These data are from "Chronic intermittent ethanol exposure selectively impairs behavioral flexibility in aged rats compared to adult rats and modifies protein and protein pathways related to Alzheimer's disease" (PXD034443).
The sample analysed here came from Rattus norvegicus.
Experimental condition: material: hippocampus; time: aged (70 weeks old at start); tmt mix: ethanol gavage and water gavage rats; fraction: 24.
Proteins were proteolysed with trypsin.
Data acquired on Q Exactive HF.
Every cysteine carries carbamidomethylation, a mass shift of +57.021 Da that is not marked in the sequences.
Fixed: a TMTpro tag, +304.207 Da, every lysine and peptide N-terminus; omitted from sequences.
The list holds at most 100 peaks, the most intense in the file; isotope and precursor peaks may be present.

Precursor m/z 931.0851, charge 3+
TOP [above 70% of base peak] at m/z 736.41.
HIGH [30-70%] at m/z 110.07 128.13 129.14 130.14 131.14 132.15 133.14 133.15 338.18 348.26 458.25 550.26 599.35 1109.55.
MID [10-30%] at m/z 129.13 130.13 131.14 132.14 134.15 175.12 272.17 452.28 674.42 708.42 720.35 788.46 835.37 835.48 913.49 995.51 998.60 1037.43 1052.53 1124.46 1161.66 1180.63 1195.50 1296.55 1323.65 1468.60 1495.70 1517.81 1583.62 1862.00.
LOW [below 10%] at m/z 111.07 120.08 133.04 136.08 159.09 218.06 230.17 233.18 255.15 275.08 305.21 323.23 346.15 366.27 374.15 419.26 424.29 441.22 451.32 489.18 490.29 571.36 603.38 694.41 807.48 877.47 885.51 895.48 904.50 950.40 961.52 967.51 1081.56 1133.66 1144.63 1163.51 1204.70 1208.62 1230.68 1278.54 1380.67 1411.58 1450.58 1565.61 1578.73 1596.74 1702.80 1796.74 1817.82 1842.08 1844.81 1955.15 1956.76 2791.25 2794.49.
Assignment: FFHVCGGVDGDTASSDDFDWPR (99%)
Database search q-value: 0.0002 | Source protein: Autophagy related 2B (Atg2b, F1MAF8) | Protein positions: 825-846 | Protein's organism: Rattus norvegicus
Peak labels: 175.12 -> y1, 272.17 -> y2, 458.25 -> y3, 720.35 -> y5, 835.37 -> y6, 950.40 -> y7, 1037.43 -> y8, 1124.46 -> y9, 1195.50 -> y10, 1296.55 -> y11, 1411.58 -> y12, 1468.60 -> y13, 1583.62 -> y14, 1796.74 -> y17, 1956.76 -> y18, 452.28 -> b1, 599.35 -> b2, 736.41 -> b3, 835.48 -> b4, 995.51 -> b5, 1052.53 -> b6, 1109.55 -> b7, 1208.62 -> b8, 1323.65 -> b9, 1380.67 -> b10, 1495.70 -> b11, 1596.74 -> b12, 255.15 -> y2-NH3, 441.22 -> y3-NH3, 1278.54 -> y11-H2O, 1450.58 -> y13-H2O, 1565.61 -> y14-H2O, 1578.73 -> b12-H2O, 424.29 -> a1, 571.36 -> a2, 708.42 -> a3, 807.48 -> a4, 967.51 -> a5, 1081.56 -> a7, 1180.63 -> a8, 2791.25 -> parent, 218.06 -> internal CG, 275.08 -> internal CGG, 374.15 -> internal VCGG, 110.07 -> immonium H, 120.08 -> immonium F, 133.04 -> immonium C(cam), 159.09 -> immonium W, 305.21 -> tag ion, 128.13 -> reporter ion, 129.13 -> reporter ion, 129.14 -> reporter ion, 130.13 -> reporter ion, 130.14 -> reporter ion, 131.14 -> reporter ion, 131.14 -> reporter ion, 132.14 -> reporter ion, 132.15 -> reporter ion, 133.14 -> reporter ion, 133.15 -> reporter ion, 134.15 -> reporter ion, 111.07 -> immonium H isotope